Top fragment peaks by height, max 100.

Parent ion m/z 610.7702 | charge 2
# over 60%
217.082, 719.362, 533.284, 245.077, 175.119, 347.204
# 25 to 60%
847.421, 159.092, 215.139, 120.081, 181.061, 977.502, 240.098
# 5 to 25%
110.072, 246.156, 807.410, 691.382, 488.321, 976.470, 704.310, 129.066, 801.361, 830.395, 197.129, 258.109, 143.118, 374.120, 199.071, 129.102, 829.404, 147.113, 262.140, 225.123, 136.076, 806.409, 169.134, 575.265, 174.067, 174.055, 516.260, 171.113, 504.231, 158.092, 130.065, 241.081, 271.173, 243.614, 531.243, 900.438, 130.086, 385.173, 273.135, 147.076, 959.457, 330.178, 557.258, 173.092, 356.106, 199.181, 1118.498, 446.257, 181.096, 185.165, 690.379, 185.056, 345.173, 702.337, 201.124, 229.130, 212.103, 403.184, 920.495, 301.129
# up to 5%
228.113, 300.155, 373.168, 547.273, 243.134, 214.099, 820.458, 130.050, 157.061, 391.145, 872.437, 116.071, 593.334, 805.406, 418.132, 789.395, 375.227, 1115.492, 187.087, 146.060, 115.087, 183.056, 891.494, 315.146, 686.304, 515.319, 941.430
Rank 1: DEEQWWTAR
Reliability: 99%
PTMs: none | Explained intensity: 49% | Bond coverage: 7 of 8 | Order taken from the database: D1-E2
Marked peaks:
| m/z | ion |
|---|---|
| 217.082 | a(2) |
| 719.362 | y(5) |
| 533.284 | y(4) |
| 245.077 | b(2) |
| 175.119 | y(1) |
| 347.204 | y(3) |
| 847.421 | y(6) |
| 159.092 | imm W |
| 240.098 | internal EQ-H2O |
| 246.156 | y(2) |
| 976.470 | y(7) |
| 830.395 | y(6)-NH3 |
| 258.109 | internal EQ |
| 374.120 | b(3) |
| 829.404 | y(6)-H2O |
| 516.260 | y(4)-NH3 |
| 158.092 | y(1)-NH3 |
| 330.178 | y(3)-NH3 |
| 173.092 | internal TA |
| 356.106 | b(3)-H2O |
| 345.173 | internal WW-CO |
| 702.337 | y(5)-NH3 |
| 229.130 | y(2)-NH3 |
| 373.168 | internal WW |
| 315.146 | internal QW |

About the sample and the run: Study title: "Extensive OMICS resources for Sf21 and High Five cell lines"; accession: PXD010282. Organisms in this study: Spodoptera frugiperda and Trichoplusia ni. Experimental condition: strain: Sf21; material: cells; extract: tryptic peptides, high pH reversed-phase prefractionated; method: MaxQuant Andromeda peak list, HCD FTMS. Enzyme: trypsin. The software merged each recognised isotope cluster into one peak at charge 1.